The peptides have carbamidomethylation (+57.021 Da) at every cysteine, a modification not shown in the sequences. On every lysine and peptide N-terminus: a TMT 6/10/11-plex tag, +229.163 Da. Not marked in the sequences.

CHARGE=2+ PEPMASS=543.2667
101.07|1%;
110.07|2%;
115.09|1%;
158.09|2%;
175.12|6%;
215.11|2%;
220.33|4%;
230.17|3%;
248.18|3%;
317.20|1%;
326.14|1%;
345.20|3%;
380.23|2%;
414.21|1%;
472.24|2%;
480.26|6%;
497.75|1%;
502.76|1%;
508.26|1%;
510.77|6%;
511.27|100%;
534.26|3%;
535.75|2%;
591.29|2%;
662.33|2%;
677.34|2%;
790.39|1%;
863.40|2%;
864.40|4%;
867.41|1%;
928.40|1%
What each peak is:
| m/z | ion |
|---|---|
| 101.07 | Imm-Q |
| 158.09 | y(1)-NH3 |
| 175.12 | y(1) |
| 215.11 | y(2)-NH3 |
| 230.17 | cleaved tag |
| 317.20 | a(1) |
| 345.20 | b(1) |
| 414.21 | y(4)-NH3 |
| 480.26 | a(2) |
| 508.26 | b(2) |
| 511.27 | p-CH4SO(2+) |
| 534.26 | p-H2O(2+) |
| 591.29 | b(3)-CH4SO |
| 662.33 | b(4)-CH4SO |
| 677.34 | y(6)-CH4SO |
| 790.39 | b(5)-CH4SO |
Best hit: DYM(ox)AQGR
Certainty: 0.98
Lower-ranked matches: none in contention
Mods: oxidation on M3; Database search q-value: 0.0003; Source protein: Uncharacterized protein (DQK91_11875, A0A6P1ZIS0); Protein positions: 53-59; Protein's organism: Oceanidesulfovibrio marinus; Measured neutral mass: 1084.519 Da; Order not shown by the fragments: M3-G6

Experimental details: The biological source of the sample is Oceanidesulfovibrio marinus. Conditions of this sample: run type: fraction series; strain: CS1; material: cells. Cleaved with trypsin. Fragmentation by HCD; spectra measured on Q Exactive Plus.